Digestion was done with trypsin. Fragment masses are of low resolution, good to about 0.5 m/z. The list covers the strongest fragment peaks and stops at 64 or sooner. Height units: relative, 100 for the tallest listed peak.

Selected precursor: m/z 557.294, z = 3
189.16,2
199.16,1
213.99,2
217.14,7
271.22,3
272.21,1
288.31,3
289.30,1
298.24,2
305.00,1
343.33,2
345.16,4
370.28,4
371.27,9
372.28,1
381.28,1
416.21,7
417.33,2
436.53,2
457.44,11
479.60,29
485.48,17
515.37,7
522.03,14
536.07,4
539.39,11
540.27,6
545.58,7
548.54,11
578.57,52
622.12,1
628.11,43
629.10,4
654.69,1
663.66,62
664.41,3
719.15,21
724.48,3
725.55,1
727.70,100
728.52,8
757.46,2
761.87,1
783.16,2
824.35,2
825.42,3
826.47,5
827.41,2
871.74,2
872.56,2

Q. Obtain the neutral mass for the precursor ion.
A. 1668.860 Da, from (m/z − 1.00728) × 3.

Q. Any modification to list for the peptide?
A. Nope.

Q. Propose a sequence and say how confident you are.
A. SEQAVIEGHPLHPGAK (confident, 99%)

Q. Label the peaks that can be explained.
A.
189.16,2 a2+
199.16,1 ?
213.99,2 ?
217.14,7 b2+
271.22,3 ?
272.21,1 ?
288.31,3 ?
289.30,1 ?
298.24,2 ?
305.00,1 ?
343.33,2 ?
345.16,4 b3+
370.28,4 ?
371.27,9 ?
372.28,1 ?
381.28,1 ?
416.21,7 b4+
417.33,2 b4+ iso1
436.53,2 ?
457.44,11 y9++
479.60,29 ?
485.48,17 y14+++
515.37,7 b5+
522.03,14 y10++
536.07,4 ?
539.39,11 ?
540.27,6 ?
545.58,7 ?
548.54,11 ?
578.57,52 y11++
622.12,1 ?
628.11,43 y12++
629.10,4 ?
654.69,1 ?
663.66,62 y13++
664.41,3 ?
719.15,21 ?
724.48,3 ?
725.55,1 ?
727.70,100 y14++
728.52,8 ?
757.46,2 b7+
761.87,1 ?
783.16,2 ?
824.35,2 ?
825.42,3 ?
826.47,5 ?
827.41,2 ?
871.74,2 ?
872.56,2 ?

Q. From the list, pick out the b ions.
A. b2, b3, b4, b5 and b7.

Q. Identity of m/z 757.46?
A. That peak, m/z 757.46, is b7+: the first 7 residues (SEQAVIE), charge 1+.

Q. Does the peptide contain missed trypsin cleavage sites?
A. No missed cleavages.